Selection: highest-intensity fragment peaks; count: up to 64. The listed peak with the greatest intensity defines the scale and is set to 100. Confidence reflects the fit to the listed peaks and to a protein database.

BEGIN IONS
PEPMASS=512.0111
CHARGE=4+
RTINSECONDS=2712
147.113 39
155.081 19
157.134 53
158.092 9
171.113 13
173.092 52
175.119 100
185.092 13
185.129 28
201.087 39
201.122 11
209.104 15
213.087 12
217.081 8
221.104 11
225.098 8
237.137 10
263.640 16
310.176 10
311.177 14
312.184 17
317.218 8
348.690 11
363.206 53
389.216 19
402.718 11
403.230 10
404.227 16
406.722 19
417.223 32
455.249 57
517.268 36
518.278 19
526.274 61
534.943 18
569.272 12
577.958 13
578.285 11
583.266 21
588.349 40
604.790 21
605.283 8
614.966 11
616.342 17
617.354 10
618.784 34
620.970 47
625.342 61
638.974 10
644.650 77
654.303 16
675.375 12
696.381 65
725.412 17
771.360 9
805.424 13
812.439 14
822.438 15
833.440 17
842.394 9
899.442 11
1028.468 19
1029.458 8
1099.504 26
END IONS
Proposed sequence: LAEEVRQEQEHAVHVDR
Conf.: almost certain
PTMs: none; Explained intensity: 50%; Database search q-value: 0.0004; Species: Caenorhabditis elegans; Observed mass: 2044.015 Da
Peak annotations: y1+ at 175.12, y3+ at 389.22, y4+ at 526.27, y4++ at 263.64, y5+ at 625.34, y6+ at 696.38, y6++ at 348.69, y7+ at 833.44, y7++ at 417.22, y13+++ at 534.94, y14+++ at 577.96, y15+++ at 620.97, y16+++ at 644.65, b2+ at 185.13, y1-NH3+ at 158.09, a2+ at 157.13, internal-AV at 171.11, internal-AE-CO at 173.09, internal-AE at 201.09, internal-HA at 209.10, internal-VH at 237.14

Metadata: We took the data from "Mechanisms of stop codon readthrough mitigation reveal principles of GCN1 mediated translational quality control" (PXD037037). The study's record names Caenorhabditis elegans and Homo sapiens. Proteins were subjected to digestion with trypsin. These are HCD spectra acquired on Q Exactive HF.